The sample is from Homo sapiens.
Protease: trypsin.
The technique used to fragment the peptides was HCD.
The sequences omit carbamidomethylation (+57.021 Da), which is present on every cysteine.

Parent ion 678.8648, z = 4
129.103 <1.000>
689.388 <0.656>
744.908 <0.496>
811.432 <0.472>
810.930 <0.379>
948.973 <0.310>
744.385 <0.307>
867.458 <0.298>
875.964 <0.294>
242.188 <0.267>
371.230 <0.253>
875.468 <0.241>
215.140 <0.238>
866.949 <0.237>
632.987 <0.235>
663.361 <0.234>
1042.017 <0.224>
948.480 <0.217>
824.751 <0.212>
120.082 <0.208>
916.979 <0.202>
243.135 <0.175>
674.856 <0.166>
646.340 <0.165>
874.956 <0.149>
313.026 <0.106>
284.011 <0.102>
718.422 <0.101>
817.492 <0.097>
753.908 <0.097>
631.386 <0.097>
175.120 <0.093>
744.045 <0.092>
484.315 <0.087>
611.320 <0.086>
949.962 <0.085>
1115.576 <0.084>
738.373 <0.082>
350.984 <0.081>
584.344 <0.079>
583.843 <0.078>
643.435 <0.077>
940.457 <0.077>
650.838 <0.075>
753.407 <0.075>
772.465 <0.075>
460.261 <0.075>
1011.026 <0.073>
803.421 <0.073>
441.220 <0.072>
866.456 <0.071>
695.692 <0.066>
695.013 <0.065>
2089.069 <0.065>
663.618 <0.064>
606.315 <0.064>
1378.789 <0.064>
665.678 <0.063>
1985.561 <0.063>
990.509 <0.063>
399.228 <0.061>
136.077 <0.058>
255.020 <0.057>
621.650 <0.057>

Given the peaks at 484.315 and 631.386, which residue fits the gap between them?
The gap comes to 147.071. The residue that fits is phenylalanine (F), residue mass 147.068.

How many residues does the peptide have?
22 amino acid residues.

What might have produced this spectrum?
- IKELFSVM[+15.9949]QDQPNHEKELNKIR [99%]

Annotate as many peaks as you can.
120.082 immonium F | 175.120 y1 | 242.188 b2 | 371.230 b3 | 484.315 b4 | 583.843 y9 2+ | 584.344 y9 2+ iso1 | 631.386 b5 | 643.435 y5 | 665.678 y16 3+ | 689.388 y11 2+ | 718.422 b6 | 744.908 y12-NH3 2+ | 753.407 y12 2+ | 753.908 y12 2+ iso1 | 772.465 y6 | 810.930 y13 2+ | 811.432 y13 2+ iso1 | 817.492 b7 | 866.456 y14-NH3 2+ | 874.956 y14 2+ | 948.480 y15 2+ | 948.973 y15 2+ iso1